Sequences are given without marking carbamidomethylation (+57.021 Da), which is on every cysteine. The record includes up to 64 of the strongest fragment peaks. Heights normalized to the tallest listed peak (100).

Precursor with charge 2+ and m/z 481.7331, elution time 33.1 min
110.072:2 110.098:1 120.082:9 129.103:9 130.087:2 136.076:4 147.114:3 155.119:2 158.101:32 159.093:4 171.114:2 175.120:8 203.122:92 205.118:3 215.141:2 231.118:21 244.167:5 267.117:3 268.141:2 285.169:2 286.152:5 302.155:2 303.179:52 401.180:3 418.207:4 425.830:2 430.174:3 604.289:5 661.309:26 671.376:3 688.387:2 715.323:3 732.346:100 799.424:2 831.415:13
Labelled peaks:
| m/z | ion |
|---|---|
| 175.120 | y1 +R |
| 303.179 | y2 +Q |
| 418.207 | y3 +D |
| 604.289 | y4 +W |
| 661.309 | y5 +G |
| 732.346 | y6 +A |
| 831.415 | y7 +V |
| 231.118 | b2 +MV |
| 302.155 | b3 +A |
| 285.169 | y2-18 |
| 286.152 | y2-17 |
| 401.180 | y3-17 |
| 715.323 | y6-17 |
| 203.122 | a2 |
| 171.114 | internal VA |
| 430.174 | internal WDQ |
| 159.093 | Imm-W |
Candidate: MVAGWDQR, probability 99%
Bond coverage: 7 of 7; Protein's organism: Homo sapiens; Observed mass: 961.452 Da; Order not fixed by the main ion series: none

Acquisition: The biological material was derived from Homo sapiens. The experiment used HCD for fragmentation.